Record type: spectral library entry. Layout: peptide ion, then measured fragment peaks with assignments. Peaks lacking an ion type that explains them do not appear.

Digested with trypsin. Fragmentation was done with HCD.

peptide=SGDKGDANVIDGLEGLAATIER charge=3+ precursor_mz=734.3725
143.116=41 = internal-GL-CO
171.111=53 = internal-GL
175.117=96 = y1
229.117=43 = internal-ID
286.139=145 = internal-IDG
300.155=57 = internal-GLE
304.160=63 = y2
373.159=64 = b8++
415.183=42 = internal-DGLE
417.245=90 = y3
422.693=108 = b9++
479.234=52 = b10++
518.293=249 = y4
536.751=48 = b11++
560.232=53 = b6
565.260=93 = b12++
589.329=485 = y5
631.269=86 = b7
660.366=716 = y6
714.834=49 = b15++
745.310=404 = b8
773.450=189 = y7
816.382=54 = a9
827.356=98 = b9-NH3
830.471=999 = y8
844.378=579 = b9
957.460=138 = b10
959.513=635 = y9
1242.597=52 = b13
1244.642=264 = y12
1428.659=42 = b15
P(correct): 99%

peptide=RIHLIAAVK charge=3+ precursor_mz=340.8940
84.080=393 = imm(K-NH3)
86.096=908 = imm(L/I)
110.071=399 = imm(H)
112.086=129 = imm(R-NH3)
129.102=474 = y1-H2O
130.086=390 = y1-NH3
147.112=582 = y1
185.128=158 = internal-IA
204.128=221 = b3++
246.182=226 = y2
256.165=254 = internal-IAA
260.671=154 = b4++
270.191=148 = b2
317.216=279 = y3
352.733=144 = b6++
379.251=119 = a3
388.254=178 = y4
407.251=999 = b3
492.341=196 = a4
520.336=483 = b4
P(correct): 99%